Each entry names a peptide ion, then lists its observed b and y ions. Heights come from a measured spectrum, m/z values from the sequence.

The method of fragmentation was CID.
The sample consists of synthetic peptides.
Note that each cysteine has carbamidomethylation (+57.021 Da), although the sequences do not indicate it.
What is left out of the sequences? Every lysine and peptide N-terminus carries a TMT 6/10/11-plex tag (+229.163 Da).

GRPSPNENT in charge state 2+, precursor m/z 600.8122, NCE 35
287.192 1 b1
314.192 2 b4^2
363.151 2 y3
419.740 13 b6^2
443.293 9 b2
477.194 1 y4
484.262 53 b7^2
540.346 4 b3
541.283 100 b8^2
574.247 11 y5
627.378 2 b4
758.332 8 y7
838.473 3 b6
967.516 4 b7

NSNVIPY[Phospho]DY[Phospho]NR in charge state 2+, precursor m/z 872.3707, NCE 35
344.213 3 b1
431.245 3 b2
532.192 17 y3
545.288 13 b3
644.357 44 b4
647.219 3 y4
757.441 100 b5
854.493 35 b6
890.248 8 y5
987.301 97 y6
1097.523 2 b7
1100.385 26 y7
1199.453 6 y8
1212.550 12 b8
1313.496 2 y9
1400.528 3 y10
1569.623 2 b10

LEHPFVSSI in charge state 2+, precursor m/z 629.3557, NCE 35
219.134 2 y2
306.166 1 y3
343.254 1 b1
353.708 4 b4^2
405.234 2 y4
427.242 59 b5^2
472.297 6 b2
476.776 100 b6^2
520.292 33 b7^2
563.808 16 b8^2
609.356 66 b3
649.356 24 y6
706.409 1 b4
786.414 1 y7
853.477 14 b5
952.545 6 b6

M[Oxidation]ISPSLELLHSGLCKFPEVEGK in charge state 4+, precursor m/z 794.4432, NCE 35
376.276 7 y1
377.206 4 b1
433.297 14 y2
444.255 7 y6^2
490.290 7 b2
562.340 14 y3
577.322 7 b3
649.357 57 y13^3
661.408 14 y4
683.884 29 b10^2
687.052 14 y14^3
696.419 11 y8^2
714.400 18 b15^3
724.747 18 y15^3
727.400 54 b11^2
755.910 14 b12^2
761.406 11 b5
763.423 96 b16^3
767.761 29 y16^3
776.434 36 y9^2
812.453 11 b13^2
832.976 18 y10^2
838.788 14 b18^3
861.487 86 y11^2
871.811 7 b19^3
887.504 43 y6
892.468 4 b14^2
905.003 100 y12^2
914.825 21 b20^3
933.832 4 b21^3
973.532 79 y13^2
1003.533 18 b7
1030.074 11 y14^2
1034.572 11 y7
1116.617 14 b8
1144.631 11 b16^2
1229.701 25 b9

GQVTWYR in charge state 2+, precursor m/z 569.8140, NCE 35
175.119 24 y1
287.192 12 b1
338.182 8 y2
415.250 38 b2
514.319 51 b3
524.262 13 y3
615.366 96 b4
625.309 25 y4
724.378 20 y5
801.446 100 b5
852.436 12 y6
964.509 62 b6

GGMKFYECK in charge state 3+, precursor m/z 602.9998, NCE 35
188.642 4 y1^2
287.192 5 b1
344.213 6 b2
376.276 21 y1
416.759 24 b4^2
475.254 12 b3
488.244 2 y5^2
490.294 47 b5^2
536.306 69 y2
571.825 53 b6^2
636.347 100 b7^2
665.349 40 y3
666.873 25 y6^2
716.362 20 b8^2
732.393 9 y7^2
760.904 28 y8^2
828.412 97 y4
832.512 6 b4
975.481 21 y5
979.580 3 b5
1142.643 3 b6
1271.686 6 b7

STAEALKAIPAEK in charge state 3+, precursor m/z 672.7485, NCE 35
317.202 1 b1
376.276 11 y1
418.250 1 b2
489.287 2 b3
505.318 7 y2
576.355 4 y3
580.358 33 b7^2
607.897 4 y7^2
615.877 100 b8^2
618.330 5 b4
664.439 2 y8^2
689.367 3 b5
699.958 7 y9^2
756.464 2 b11^2
764.479 2 y10^2
786.492 5 y5
799.998 2 y11^2
802.451 2 b6
820.985 5 b12^2
850.522 2 y12^2
857.529 5 y6
1343.830 2 b9

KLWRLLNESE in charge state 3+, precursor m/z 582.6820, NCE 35
235.092 11 y2
294.218 14 b1^2
350.760 11 b2^2
430.727 3 y7^2
443.799 11 b3^2
478.178 3 y4
521.850 11 b4^2
523.767 19 y8^2
587.428 3 b1
634.934 27 b6^2
691.955 56 b7^2
700.512 3 b2
704.346 3 y6
756.477 100 b8^2
799.993 49 b9^2
860.447 5 y7
1046.526 5 y8
1159.611 6 y9